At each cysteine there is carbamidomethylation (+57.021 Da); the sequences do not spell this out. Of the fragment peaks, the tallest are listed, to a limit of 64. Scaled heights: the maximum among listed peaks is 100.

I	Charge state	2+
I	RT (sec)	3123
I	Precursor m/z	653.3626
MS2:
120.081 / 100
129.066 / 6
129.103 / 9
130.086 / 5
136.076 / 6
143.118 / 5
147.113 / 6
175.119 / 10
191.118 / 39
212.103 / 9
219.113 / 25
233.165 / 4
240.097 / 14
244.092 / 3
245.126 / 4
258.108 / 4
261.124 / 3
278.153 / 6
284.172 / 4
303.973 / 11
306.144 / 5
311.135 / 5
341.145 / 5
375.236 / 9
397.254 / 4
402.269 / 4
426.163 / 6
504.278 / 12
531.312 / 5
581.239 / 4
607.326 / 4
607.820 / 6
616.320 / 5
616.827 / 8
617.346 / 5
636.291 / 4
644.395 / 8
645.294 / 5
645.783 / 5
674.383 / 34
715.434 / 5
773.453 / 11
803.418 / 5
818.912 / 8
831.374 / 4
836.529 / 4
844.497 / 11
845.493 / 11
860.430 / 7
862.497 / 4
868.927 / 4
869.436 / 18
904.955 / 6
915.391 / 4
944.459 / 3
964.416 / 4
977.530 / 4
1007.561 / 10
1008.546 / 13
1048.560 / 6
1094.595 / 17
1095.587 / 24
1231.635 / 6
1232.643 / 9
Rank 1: PNEEALGVVLHK, probability 0.75
Fragment ions: 212.103 -> b2, 129.103 -> y1-H2O, 147.113 -> y1, 341.145 -> b3, 130.086 -> y1-NH3, 636.291 -> b6-H2O, 284.172 -> y2, 836.529 -> y8, 397.254 -> y3

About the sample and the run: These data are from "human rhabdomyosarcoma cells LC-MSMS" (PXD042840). The sample was prepared from Homo sapiens. Experimental condition: strain: RD cell line; EV-A71 strain H; material: cells; medium: DMEM with 2% FBS; treatment: EV-A71 infection + vehicle (PBS); dose: MOI 0.01; time: 24 h. enzyme=trypsin. The instrument was Q Exactive HF, and the fragmentation method was HCD.